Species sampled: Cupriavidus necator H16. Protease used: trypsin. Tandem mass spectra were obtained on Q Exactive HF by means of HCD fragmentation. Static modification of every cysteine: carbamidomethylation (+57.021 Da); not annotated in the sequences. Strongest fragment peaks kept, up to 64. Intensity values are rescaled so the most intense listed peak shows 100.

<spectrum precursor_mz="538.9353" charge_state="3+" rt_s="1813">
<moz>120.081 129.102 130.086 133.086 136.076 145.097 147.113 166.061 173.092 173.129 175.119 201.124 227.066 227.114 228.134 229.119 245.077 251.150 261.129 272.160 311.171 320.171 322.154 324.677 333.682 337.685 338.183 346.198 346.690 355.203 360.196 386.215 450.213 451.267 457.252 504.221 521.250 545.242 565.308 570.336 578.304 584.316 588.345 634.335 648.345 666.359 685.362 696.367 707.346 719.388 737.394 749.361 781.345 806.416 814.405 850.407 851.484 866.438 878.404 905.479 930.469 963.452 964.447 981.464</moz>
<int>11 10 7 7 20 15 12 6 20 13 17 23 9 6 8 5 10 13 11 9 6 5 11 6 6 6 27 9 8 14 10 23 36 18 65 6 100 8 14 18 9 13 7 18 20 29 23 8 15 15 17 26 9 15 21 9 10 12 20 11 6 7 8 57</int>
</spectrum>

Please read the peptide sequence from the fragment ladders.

Precursor m/z 538.9353 at 3+ works out to 1613.784 Da neutral mass.

Beginning at water plus a proton (19.018), read the y ions from the C-terminus:
y1 175.119: +156.101 = R
y2 322.154: +147.035 = M(+15.99)
y3 450.213: +128.059 = Q
y4 521.250: +71.037 = A
y5 634.335: +113.085 = L/I
y6 749.361: +115.026 = D
y7 878.404: +129.043 = E
From: last y ion; to: whole peptide (MH+); difference: 736.39 = an open gap

Stepping through the b ions from the N-terminus, beginning from a proton (1.007):
b2 201.124: +200.117 = possibly L/I + S, or T + V (order not shown)
b3 338.183: +137.059 = H
b4 451.267: +113.084 = L/I
b5 565.308: +114.041 = N
b6 666.359: +101.051 = T
b7 737.394: +71.035 = A
b8 866.438: +129.044 = E
b9 981.464: +115.026 = D

From these steps alone: <gap 200.117>HLNTAEDLAQM(ox)R. Mass does not tell L from I, so L stands for either.

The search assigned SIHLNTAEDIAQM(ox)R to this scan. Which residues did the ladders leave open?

Gap 200.117 -> SI (200.116)
Peptide mass: 1613.783 Da (calculated).

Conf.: 0.99
Marked peaks:
- 175.119: y1
- 322.154: y2
- 450.213: y3
- 521.250: y4
- 261.129: y4^2
- 634.335: y5
- 749.361: y6
- 878.404: y7
- 201.124: b2
- 338.183: b3
- 451.267: b4
- 565.308: b5
- 666.359: b6
- 333.682: b6^2
- 737.394: b7
- 866.438: b8
- 981.464: b9
- 386.215: y3-CH4SO
- 457.252: y4-CH4SO
- 504.221: y4-NH3
- 570.336: y5-CH4SO
- 685.362: y6-CH4SO
- 814.405: y7-CH4SO
- 320.171: b3-H2O
- 648.345: b6-H2O
- 324.677: b6-H2O^2
- 719.388: b7-H2O
- 360.196: b7-H2O^2
- 963.452: b9-H2O
- 173.129: a2
- 145.097: int. TA-CO
- 173.092: int. TA
- 227.066: int. ED-H2O
- 228.134: int. LN
- 229.119: int. DI
- 245.077: int. ED
- 251.150: int. IH
- 964.447: b9-H2O M+1